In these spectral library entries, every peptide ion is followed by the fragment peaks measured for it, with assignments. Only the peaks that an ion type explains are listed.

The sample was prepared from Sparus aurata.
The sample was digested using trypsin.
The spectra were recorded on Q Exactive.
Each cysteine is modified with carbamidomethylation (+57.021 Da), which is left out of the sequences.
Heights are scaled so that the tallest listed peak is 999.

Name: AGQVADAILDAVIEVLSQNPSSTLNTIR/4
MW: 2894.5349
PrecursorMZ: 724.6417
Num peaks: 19
257.123 247 b3
288.201 161 y2
342.200 210 int ILD
356.190 127 b4
389.248 204 y3
494.772 141 y9^2
503.291 269 y4
613.289 161 b7
717.422 157 y6
726.374 180 b8
804.453 350 y7
891.480 145 y8
954.485 144 b10
970.523 108 y9-18
988.536 999 y9
1025.518 201 b11
1102.577 259 y10
1124.592 116 b12
1317.671 169 y12
Match confidence: very strong, 99%

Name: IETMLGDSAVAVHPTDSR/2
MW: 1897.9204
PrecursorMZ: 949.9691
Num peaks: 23
175.118 159 y1
215.138 136 a2
233.094 125 int TM
243.133 195 b2
262.149 523 y2
326.169 247 b3-18
344.179 457 b3
475.220 138 b4
478.224 108 y4
575.275 999 y5
712.332 698 y6
811.404 193 y7
828.901 114 y16^2
882.437 399 y8
981.508 231 y9
1052.539 226 y10
1088.522 103 b11
1139.577 305 y11
1254.598 113 y12
1255.612 137 y12 isotope
1311.622 736 y13
1324.656 101 b13
1424.702 207 y14
Match confidence: very strong, 99%

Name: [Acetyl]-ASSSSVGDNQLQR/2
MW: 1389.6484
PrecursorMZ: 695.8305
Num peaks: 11
101.071 310 imm Q
175.118 388 y1
183.075 191 b2-18
201.085 243 b2
270.106 301 b3-18
288.116 164 b3
658.355 418 y5
830.405 999 y7
929.468 215 y8
1016.500 326 y9
1103.528 174 y10
Match confidence: very strong, 99%